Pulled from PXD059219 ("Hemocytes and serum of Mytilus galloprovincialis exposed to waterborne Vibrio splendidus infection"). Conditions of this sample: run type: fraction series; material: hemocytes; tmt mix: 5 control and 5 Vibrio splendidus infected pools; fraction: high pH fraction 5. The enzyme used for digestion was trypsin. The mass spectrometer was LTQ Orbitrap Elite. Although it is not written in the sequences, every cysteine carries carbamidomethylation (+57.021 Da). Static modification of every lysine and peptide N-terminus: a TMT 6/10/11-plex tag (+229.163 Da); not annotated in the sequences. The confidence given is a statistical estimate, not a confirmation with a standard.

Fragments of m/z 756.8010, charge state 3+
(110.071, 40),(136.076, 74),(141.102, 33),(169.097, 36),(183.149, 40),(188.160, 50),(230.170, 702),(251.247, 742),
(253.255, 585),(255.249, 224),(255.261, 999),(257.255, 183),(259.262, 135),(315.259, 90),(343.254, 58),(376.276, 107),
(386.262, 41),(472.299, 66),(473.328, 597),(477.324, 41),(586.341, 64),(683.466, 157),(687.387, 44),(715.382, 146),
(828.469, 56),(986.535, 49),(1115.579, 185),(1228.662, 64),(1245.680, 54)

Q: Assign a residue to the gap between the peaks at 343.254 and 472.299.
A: They sit 129.045 apart, and that matches glutamate (E) (residue mass 129.043).

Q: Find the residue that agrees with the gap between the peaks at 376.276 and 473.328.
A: The separation is 97.052, consistent with proline (P) at residue mass 97.053.

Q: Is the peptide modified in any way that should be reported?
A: No, none to report.

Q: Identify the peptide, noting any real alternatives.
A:
1. IENELGTEIKPIPK, 99%

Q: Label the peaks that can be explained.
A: 230.170 -> tag ion | 315.259 -> a1+ | 343.254 -> b1+ | 376.276 -> y1+ | 472.299 -> b2+ | 473.328 -> y2+ | 586.341 -> b3+ | 683.466 -> y4+ | 687.387 -> a4+ | 715.382 -> b4+ | 828.469 -> b5+ | 986.535 -> b7+ | 1115.579 -> b8+ | 1228.662 -> b9+

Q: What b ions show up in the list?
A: b1, b2, b3, b4, b5, b7, b8 and b9.